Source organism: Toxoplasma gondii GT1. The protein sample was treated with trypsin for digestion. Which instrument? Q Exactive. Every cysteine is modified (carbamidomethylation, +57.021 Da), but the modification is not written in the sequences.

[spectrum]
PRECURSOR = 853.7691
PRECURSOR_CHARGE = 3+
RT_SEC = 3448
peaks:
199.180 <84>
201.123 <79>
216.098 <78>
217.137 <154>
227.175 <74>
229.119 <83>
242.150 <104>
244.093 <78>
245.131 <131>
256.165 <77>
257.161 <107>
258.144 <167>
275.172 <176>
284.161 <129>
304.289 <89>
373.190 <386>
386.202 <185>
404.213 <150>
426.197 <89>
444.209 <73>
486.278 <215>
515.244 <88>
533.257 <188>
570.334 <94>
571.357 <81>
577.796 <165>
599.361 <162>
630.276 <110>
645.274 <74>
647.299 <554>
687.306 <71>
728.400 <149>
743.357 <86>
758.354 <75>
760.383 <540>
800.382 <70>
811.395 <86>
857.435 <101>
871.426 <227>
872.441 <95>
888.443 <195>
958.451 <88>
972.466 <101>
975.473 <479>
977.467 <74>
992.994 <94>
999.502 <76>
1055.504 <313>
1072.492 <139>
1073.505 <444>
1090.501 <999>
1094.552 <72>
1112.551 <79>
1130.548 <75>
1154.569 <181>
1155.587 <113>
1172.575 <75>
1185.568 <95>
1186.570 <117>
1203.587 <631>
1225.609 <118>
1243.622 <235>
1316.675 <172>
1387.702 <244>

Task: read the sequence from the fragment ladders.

The precursor m/z of 853.7691 at charge 3+ translates to a neutral mass of 2558.285 Da.

y series from the C-terminal end, starting value H2O + H+ (19.018):
y2 275.172: +256.154 = perhaps K + Q (order unknown)
y3 404.213: +129.041 = E
y4 533.257: +129.044 = E
y5 647.299: +114.042 = N
y6 760.383: +113.084 = L/I
y7 888.443: +128.060 = Q
y8 975.473: +87.030 = S
y9 1090.501: +115.028 = D
y10 1203.587: +113.086 = L/I
y11 1316.675: +113.088 = L/I
y12 1387.702: +71.027 = A
From the last y ion to the whole peptide (MH+): 1171.59 = a gap that this step does not resolve

The b series is read from the N-terminus and starts from a proton (1.007):
b2 245.131: +244.124 = perhaps F + P, or L/I + M (order unknown)
b3 373.190: +128.059 = Q
b4 486.278: +113.088 = L/I
b5 599.361: +113.083 = L/I
b6 728.400: +129.039 = E
b7 857.435: +129.035 = E
b8 972.466: +115.031 = D
b9 1073.505: +101.039 = T
b10 1172.575: +99.070 = V
b11 1243.622: +71.047 = A

Partial sequence: [244.124 Da]QLLEEDTVALLDSQLNEE[256.154 Da]. L = Leu or Ile.

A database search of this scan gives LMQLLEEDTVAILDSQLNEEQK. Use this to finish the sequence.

LM accounts for the 244.124 gap (calc. 244.125).
QK accounts for the 256.154 gap (calc. 256.154).
Its calculated mass is 2558.279 Da, and the precursor gives 2558.285.

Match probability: 99%
Annotated peaks: y_9 1090.501, y_10 1203.587, y_5 647.299, y_6 760.383, y_8 975.473, b_9 1073.505, b_3 373.190, b_9-H2O 1055.504, y_12 1387.702, b_11 1243.622, y_7-NH3 871.426, b_4 486.278, y_7 888.443, y_4 533.257, y_3-H2O 386.202, b_10-H2O 1154.569, y_2 275.172, y_11 1316.675, y_2-NH3 258.144, b_5 599.361, a_2 217.137, y_3 404.213, b_6 728.400, y_9-H2O 1072.492, b_2 245.131, b_11-H2O 1225.609, y_10-NH3 1186.570, y_5-NH3 630.276, y_2-H2O 257.161, internal QL 242.150, b_8 972.466, b_7 857.435, y_10-H2O 1185.568, y_8-NH3 958.451, y_4-H2O 515.244, y_6-NH3 743.357, internal LL-CO 199.180, internal LD 229.119, internal TV 201.123, internal SQ 216.098, internal NE 244.093, b_10 1172.575, internal LL 227.175, internal LDSQ 444.209